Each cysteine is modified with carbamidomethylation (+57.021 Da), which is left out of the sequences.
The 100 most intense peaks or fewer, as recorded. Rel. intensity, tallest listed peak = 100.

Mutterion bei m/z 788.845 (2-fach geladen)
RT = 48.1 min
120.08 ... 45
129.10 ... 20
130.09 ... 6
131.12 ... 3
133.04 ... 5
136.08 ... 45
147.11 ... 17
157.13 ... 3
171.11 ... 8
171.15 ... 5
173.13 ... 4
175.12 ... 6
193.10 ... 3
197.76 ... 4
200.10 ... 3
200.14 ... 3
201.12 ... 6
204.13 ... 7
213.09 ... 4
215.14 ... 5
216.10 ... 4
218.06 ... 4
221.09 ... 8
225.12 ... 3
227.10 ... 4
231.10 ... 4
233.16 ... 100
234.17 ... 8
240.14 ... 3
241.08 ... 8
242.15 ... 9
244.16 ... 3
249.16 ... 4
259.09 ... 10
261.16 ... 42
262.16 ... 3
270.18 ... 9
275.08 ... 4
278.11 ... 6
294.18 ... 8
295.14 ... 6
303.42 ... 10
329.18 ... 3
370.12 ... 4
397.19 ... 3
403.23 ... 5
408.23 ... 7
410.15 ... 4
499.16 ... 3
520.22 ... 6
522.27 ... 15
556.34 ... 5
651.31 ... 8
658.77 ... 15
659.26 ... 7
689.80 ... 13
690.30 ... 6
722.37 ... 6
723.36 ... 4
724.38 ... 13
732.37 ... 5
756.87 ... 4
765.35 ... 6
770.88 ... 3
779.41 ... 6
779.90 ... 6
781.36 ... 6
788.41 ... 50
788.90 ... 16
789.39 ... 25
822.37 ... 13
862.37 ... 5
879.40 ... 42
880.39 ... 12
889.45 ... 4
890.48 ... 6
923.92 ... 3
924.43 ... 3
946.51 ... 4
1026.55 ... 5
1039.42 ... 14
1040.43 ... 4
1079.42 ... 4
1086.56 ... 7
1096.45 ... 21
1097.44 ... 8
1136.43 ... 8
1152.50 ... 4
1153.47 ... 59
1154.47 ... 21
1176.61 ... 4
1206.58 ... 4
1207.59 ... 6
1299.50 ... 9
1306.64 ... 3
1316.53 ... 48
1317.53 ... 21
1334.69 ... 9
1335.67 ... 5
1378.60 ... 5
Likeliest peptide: FIYGGCGGNENNFK (99%)
Mods: only the fixed ones | Explained intensity: 61% | Bonds covered: 12 of 13 | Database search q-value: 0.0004 | Order taken from the database: F1-I2
Fragment matches: 120.08 imm. F; 129.10 y1-H2O+; 130.09 y1-NH3+; 133.04 imm. C(cam); 136.08 imm. Y; 147.11 y1+; 193.10 internal-YG-CO; 218.06 internal-GC; 221.09 internal-YG; 233.16 a2+; 234.17 a2+ M+1; 261.16 b2+; 262.16 b2+ M+1; 275.08 internal-GGC; 278.11 internal-YGG; 294.18 y2+; 408.23 y3+; 520.22 y9++; 522.27 y4+; 651.31 y5+; 658.77 y12++; 765.35 y6+; 822.37 y7+; 862.37 y8-NH3+; 879.40 y8+; 1039.42 y9+; 1040.43 y9+ M+1; 1079.42 y10-NH3+; 1096.45 y10+; 1097.44 y10+ M+1; 1136.43 y11-NH3+; 1153.47 y11+; 1154.47 y11+ M+1; 1299.50 y12-NH3+; 1316.53 y12+; 1317.53 y12+ M+1

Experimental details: Protease used: trypsin. For these spectra the fragmentation method was HCD.